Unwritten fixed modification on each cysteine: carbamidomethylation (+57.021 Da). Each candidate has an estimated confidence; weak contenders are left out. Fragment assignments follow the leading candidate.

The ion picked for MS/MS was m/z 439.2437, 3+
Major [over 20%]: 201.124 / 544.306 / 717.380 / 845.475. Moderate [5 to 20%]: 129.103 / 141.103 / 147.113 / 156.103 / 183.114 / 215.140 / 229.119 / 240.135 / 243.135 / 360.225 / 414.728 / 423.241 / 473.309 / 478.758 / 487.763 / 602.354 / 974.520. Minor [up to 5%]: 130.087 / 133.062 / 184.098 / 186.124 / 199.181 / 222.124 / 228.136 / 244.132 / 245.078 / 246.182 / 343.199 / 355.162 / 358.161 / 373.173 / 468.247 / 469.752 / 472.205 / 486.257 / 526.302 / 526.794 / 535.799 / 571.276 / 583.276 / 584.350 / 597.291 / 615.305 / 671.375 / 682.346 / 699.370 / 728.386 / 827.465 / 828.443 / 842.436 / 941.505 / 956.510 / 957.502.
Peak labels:
- 147.11: y1 +K
- 246.18: y2 +V
- 360.23: y3 +N
- 473.31: y4 +L
- 602.35: y5 +E
- 717.38: y6 +D
- 845.48: y7 +K
- 423.24: y7^2+
- 974.52: y8 +E
- 487.76: y8^2+
- 544.31: y9^2+ +I
- 229.12: b2 +DI
- 129.10: y1-H2O
- 130.09: y1-NH3
- 343.20: y3-NH3
- 699.37: y6-H2O
- 827.47: y7-H2O
- 828.44: y7-NH3
- 414.73: y7-NH3^2+
- 469.75: b8-H2O^2+
- 201.12: a2
- 215.14: IE-CO internal
- 228.14: LN internal
- 243.14: IE internal
- 244.13: KD internal
- 245.08: DE internal
- 355.16: EKD-H2O internal
- 358.16: DEL internal
- 373.17: EKD internal
- 472.21: DELN internal
- 486.26: IEKD internal
Likeliest peptide: DIIEKDELNVK (very strong, 99%)
PTMs: none | Formula: C57H98N14O21 | Mass error: +4.7 ppm | Cleavages seen: 9 of 10 | Protein match: Kelch-like protein 10 (KLHL10, Q6JEL2) | Residues: 188-198

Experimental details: The sample was prepared from Homo sapiens. Protein digestion was performed with trypsin. The spectra were recorded with HCD fragmentation.